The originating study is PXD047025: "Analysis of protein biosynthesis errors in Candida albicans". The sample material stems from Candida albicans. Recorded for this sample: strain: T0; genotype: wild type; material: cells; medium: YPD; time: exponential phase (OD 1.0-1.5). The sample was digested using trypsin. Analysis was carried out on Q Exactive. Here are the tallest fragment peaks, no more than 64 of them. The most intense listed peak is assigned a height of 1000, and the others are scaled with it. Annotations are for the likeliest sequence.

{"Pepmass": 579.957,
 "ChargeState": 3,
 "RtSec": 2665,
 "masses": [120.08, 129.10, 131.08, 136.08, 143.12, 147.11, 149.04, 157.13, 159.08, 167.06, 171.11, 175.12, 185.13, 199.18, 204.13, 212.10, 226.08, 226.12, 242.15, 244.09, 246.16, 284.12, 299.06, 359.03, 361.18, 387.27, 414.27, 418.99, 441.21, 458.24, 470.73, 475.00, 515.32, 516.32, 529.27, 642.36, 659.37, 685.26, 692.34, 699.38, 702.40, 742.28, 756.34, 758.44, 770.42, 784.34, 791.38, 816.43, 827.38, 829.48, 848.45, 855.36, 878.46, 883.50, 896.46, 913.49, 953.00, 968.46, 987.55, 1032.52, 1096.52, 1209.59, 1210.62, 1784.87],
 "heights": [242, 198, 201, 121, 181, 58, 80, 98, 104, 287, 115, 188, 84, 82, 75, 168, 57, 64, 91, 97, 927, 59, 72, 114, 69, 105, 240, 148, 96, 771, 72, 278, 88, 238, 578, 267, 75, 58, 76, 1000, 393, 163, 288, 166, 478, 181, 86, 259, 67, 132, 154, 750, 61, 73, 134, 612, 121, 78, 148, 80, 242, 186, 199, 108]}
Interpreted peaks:
m/z 175.12: y1 +R
m/z 246.16: y2 +A
m/z 361.18: y3 +D
m/z 458.24: y4 +P
m/z 529.27: y5 +A
m/z 642.36: y6 +L
m/z 699.38: y7 +G
m/z 770.42: y8 +A
m/z 883.50: y9 +L
m/z 685.26: b6
m/z 784.34: b7 +V
m/z 855.36: b8 +A
m/z 968.46: b9 +L
m/z 1096.52: b11 +AG
m/z 1209.59: b12 +L
m/z 441.21: y4-NH3
m/z 1032.52: b11-CH4SO
m/z 756.34: a7
m/z 143.12: int VA-CO
m/z 157.13: int AL-CO
m/z 171.11: int VA
m/z 185.13: int AL
m/z 242.15: int LAG
m/z 284.12: int APD
Putative peptide: IDDHM[Oxidation]GVALAGLAPDAR (confident, 99%)
PTMs: oxidation on M5
Elemental formula: C73H120N22O25S
Monoisotopic mass: 1736.8516 Da
Share of listed intensity explained: 53%
Cleavages seen: 11 of 16
Stretches of unproven order: I1-G6